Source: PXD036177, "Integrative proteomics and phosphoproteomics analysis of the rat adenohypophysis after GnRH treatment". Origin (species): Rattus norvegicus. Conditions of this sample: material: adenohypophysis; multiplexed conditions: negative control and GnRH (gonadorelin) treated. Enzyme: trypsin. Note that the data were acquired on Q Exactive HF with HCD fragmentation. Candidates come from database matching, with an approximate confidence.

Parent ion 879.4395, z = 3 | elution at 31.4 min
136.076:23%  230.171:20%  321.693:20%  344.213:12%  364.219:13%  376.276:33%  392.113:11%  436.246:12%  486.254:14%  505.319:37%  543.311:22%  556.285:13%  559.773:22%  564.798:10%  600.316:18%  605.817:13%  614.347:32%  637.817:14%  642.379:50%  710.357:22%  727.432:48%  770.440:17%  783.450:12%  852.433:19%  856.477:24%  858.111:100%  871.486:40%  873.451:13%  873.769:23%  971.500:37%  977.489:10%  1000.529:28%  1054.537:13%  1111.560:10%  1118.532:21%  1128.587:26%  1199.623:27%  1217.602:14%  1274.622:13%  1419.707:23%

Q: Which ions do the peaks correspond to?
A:
- Imm-Y, 136.08
- cleaved tag, 230.17
- y3^2, 321.69
- b1, 344.21
- y1, 376.28
- EDM[Oxidation] internal, 392.11
- y5^2, 436.25
- y2, 505.32
- b3, 543.31
- y7-NH3^2, 556.29
- y7^2, 564.80
- y8^2, 600.32
- b4, 614.35
- y3, 642.38
- y10^2, 710.36
- b5, 727.43
- y4, 770.44
- b6, 856.48
- precursor-CH4SO^3, 858.11
- y5, 871.49
- precursor-NH3^3, 873.77
- b7, 971.50
- y6, 1000.53
- b8-CH4SO, 1054.54
- y7-NH3, 1111.56
- b8, 1118.53
- y7, 1128.59
- y8, 1199.62
- b9, 1217.60
- b10, 1274.62
- y10, 1419.71

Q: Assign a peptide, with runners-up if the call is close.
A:
- [TMT6plex]-NAQAIEDM[Oxidation]VGYAQETQHEK[TMT6plex] | confident

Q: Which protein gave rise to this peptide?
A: 26S proteasome non-ATPase regulatory subunit 1 (Psmd1, G3V8B6), residues 525 to 543.